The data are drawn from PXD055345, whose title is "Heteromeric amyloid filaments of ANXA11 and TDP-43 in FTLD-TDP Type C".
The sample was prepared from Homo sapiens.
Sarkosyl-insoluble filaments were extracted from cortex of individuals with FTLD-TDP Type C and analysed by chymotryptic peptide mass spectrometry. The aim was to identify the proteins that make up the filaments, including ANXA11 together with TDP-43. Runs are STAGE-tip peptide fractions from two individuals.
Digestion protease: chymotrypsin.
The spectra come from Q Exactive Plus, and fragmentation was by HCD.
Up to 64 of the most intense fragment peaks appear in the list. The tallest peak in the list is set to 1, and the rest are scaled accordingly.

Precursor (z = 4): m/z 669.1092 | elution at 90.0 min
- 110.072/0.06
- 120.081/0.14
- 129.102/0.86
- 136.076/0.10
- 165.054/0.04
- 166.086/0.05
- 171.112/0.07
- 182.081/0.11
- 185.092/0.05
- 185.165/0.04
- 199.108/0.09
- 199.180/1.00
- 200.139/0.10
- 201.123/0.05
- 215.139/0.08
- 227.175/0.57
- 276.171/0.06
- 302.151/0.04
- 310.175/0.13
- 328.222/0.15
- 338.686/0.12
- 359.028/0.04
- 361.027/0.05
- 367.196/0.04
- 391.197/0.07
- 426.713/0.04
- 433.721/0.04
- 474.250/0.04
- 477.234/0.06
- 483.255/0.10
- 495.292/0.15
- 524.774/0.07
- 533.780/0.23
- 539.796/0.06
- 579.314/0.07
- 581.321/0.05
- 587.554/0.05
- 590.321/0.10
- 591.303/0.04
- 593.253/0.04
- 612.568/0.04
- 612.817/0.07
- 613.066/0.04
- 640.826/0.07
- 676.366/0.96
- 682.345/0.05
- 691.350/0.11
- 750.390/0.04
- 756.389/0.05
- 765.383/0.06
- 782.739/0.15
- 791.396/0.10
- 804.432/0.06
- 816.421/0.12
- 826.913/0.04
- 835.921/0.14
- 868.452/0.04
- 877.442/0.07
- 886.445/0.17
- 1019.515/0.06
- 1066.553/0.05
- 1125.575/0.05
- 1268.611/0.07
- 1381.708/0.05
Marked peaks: 182.081 [y1+] | 310.175 [y2+] | 579.314 [y5+] | 676.366 [y6+] | 338.686 [y6++] | 791.396 [y7+] | 1066.553 [y9+] | 533.780 [y9++] | 591.303 [y10++] | 1268.611 [y11+] | 1381.708 [y12+] | 691.350 [y12++] | 750.390 [y20+++] | 782.739 [y21+++] | 816.421 [y22+++] | 612.568 [y22++++] | 227.175 [b2+] | 328.222 [b3+] | 590.321 [b11++] | 804.432 [b15++] | 524.774 [y9-H2O++] | 682.345 [y12-H2O++] | 581.321 [b11-H2O++] | 199.180 [a2+] | 171.112 [TP-CO internal] | 185.092 [PS internal] | 199.108 [TP internal] | 200.139 [AK internal] | 201.123 [SL internal] | 215.139 [IT internal] | 276.171 [FK internal] | 367.196 [PPTA internal] | 391.197 [DFK internal] | 495.292 [PPTAK internal] | 110.072 [immonium H] | 120.081 [immonium F] | 136.076 [immonium Y] | 612.817 [y22++++ M+1] | 613.066 [y22++++ M+2]
Top candidate: LITPSEKSVHSLISDFKDPPTAKY
Probability correct: 99%
Matched intensity: 71% | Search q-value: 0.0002 | Protein's organism: Homo sapiens | Observed mass: 2672.408 Da | Residues the ladder does not order: S5-S11, F16-K17, P20-A22